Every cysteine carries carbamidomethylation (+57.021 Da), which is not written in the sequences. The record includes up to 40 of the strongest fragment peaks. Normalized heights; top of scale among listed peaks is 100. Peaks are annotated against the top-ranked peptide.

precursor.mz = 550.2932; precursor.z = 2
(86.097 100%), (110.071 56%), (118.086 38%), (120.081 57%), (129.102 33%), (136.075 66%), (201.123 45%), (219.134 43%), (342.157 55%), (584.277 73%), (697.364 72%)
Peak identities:
118.086 → y1 +V
219.134 → y2 +T
342.157 → b3 +FGH
584.277 → b5 +LE
697.364 → b6 +I
201.123 → y2-H2O
86.097 → L/I immonium
110.071 → H immonium
120.081 → F immonium
Putative peptide: FGHLEIPSTV
How sure: secure
Modified residues: none
Formula: C51H78N12O15
Calculated monoisotopic mass: 1098.5710 Da
Share of listed intensity explained: 84%
Bond coverage: 5 of 9
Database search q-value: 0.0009
Organism: Rattus norvegicus
Observed mass: 1098.572 Da
Residues the ladder does not order: F1-H3, L4-E5, P7-S8

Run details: The analysed material came from Rattus norvegicus. Protease: trypsin.